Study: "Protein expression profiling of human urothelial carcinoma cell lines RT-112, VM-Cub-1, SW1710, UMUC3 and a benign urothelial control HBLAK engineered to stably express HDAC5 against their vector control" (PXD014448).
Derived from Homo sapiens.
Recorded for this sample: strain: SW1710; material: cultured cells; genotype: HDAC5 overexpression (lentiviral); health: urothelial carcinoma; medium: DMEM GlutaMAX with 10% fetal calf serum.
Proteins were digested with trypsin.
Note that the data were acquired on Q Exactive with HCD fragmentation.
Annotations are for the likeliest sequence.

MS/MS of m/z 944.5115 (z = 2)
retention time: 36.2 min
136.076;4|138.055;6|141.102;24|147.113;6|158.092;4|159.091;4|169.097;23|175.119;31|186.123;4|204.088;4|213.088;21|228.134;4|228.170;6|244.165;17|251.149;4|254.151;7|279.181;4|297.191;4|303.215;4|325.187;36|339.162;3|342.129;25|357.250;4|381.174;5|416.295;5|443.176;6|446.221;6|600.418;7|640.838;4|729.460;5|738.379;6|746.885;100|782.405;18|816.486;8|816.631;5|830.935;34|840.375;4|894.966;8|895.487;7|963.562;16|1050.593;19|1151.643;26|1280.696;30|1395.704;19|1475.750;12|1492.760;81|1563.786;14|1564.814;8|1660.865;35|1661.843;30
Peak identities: 141.10 int PA-CO, 158.09 y1-NH3, 169.10 int PA, 175.12 y1, 213.09 int PD, 228.17 b2, 297.19 int KPA, 303.22 y2, 342.13 int PDE, 381.17 int PAPD, 416.30 y3, 443.18 int PDET, 600.42 y5, 640.84 y11++, 729.46 y6, 738.38 y13-NH3++, 746.89 y13++, 782.41 y14++, 816.49 y7, 830.94 y15++, 894.97 y16++, 963.56 y8, 1050.59 y9, 1151.64 y10, 1280.70 y11, 1395.70 y12, 1475.75 y13-NH3, 1492.76 y13, 1563.79 y14, 1660.87 y15
Top candidate: VKPAPDETSFSEALLKR
Confidence: almost certain
Mods: none; Mass error: -0.9 ppm; Cleavages seen: 15 of 16; Species: Homo sapiens; Neutral mass: 1887.008 Da; Residues the ladder does not order: A13-L14